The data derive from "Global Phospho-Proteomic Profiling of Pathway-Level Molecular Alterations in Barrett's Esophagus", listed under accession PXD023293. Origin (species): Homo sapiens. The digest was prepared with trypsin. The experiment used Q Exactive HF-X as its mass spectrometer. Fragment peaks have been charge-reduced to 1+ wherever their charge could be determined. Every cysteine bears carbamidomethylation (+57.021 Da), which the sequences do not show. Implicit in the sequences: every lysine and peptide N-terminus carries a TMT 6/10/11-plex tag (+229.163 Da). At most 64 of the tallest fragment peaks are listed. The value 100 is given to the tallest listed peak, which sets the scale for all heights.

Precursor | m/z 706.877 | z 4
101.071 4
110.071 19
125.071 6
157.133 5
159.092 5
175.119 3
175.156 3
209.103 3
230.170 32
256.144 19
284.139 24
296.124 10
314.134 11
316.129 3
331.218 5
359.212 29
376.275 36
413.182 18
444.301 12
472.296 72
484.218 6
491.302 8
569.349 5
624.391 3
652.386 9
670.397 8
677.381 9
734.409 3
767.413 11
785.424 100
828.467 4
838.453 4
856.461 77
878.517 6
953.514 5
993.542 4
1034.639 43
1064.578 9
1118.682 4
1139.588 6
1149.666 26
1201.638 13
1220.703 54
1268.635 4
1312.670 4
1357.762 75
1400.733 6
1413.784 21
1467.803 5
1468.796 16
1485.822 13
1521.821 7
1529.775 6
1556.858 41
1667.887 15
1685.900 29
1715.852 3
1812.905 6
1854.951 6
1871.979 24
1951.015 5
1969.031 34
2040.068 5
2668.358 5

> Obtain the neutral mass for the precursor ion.
Neutral mass: 2823.479 Da; formula: (m/z − 1.00728) × 4.

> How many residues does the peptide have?
The peptide has 18 residues.

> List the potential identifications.
EIPTDAPWEAQHADKWDK [99%]

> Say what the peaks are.
b5 (785.424), b6 (856.461), y7 (1357.762), b2 (472.296), y6 (1220.703), y4 (1034.639), y9 (1556.858), y1 (376.275), y12 (1969.031), whole tag (230.170), y10 (1685.900), b1 (359.212), y5 (1149.666), int(PW) (284.139), y11 (1871.979), int(PW-CO) (256.144), imm. H (110.071), int(PWE) (413.182), y8-NH3 (1468.796), y10-H2O (1667.887), y8 (1485.822), a2 (444.301), int(PTD) (314.134), b5-H2O (767.413), int(PTD-H2O) (296.124), b4-H2O (652.386), y3 (677.381), b4 (670.397), y2 (491.302), int(APWE) (484.218), b8 (1139.588), y11-NH3 (1854.951), imm. W (159.092), b7 (953.514), y8-H2O (1467.803), a1 (331.218), y12-H2O (1951.015), y13 (2040.068), b3 (569.349), b9 (1268.635), b6-H2O (838.453), a6 (828.467), imm. Q (101.071), int(HA) (209.103), y8-H2O²⁺ (734.409), int(WE) (316.129)